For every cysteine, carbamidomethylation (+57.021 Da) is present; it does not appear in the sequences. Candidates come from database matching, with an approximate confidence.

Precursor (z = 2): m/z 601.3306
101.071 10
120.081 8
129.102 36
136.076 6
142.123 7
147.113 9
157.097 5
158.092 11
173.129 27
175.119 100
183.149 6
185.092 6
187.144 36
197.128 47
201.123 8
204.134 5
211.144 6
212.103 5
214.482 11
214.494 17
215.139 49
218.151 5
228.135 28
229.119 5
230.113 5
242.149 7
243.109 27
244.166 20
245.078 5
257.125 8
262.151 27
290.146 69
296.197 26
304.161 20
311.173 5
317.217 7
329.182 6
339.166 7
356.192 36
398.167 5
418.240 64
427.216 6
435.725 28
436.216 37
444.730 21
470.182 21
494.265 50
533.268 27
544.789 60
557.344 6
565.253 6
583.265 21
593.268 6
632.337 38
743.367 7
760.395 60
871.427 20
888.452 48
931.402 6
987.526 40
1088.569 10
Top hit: ITVQQVDKN(deam)R
Confidence: 99%
Precursor mass error: +0.3 ppm | Bond coverage: 9 of 9 | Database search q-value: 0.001 | Precursor neutral mass: 1200.647 Da | Residues whose order the peaks leave open: none
Ions assigned:
m/z 101.07: immonium Q
m/z 158.09: y1-NH3+
m/z 173.13: int(TV-CO)
m/z 175.12: y1+
m/z 187.14: a2+
m/z 197.13: b2-H2O+
m/z 201.12: int(TV)
m/z 215.14: b2+
m/z 228.14: int(VQ)
m/z 257.13: int(QQ)
m/z 290.15: y2+
m/z 296.20: b3-H2O+
m/z 311.17: int(TVQ-H2O)
m/z 329.18: int(TVQ)
m/z 356.19: int(VQQ)
m/z 418.24: y3+
m/z 435.73: y7-H2O++
m/z 436.22: y7-NH3++
m/z 444.73: y7++
m/z 494.27: y8++
m/z 533.27: y4+
m/z 544.79: y9++
m/z 632.34: y5+
m/z 743.37: y6-NH3+
m/z 760.40: y6+
m/z 871.43: y7-NH3+
m/z 888.45: y7+
m/z 987.53: y8+
m/z 1088.57: y9+

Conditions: Enzyme used for proteolysis: trypsin. The peptides were measured on Q Exactive HF.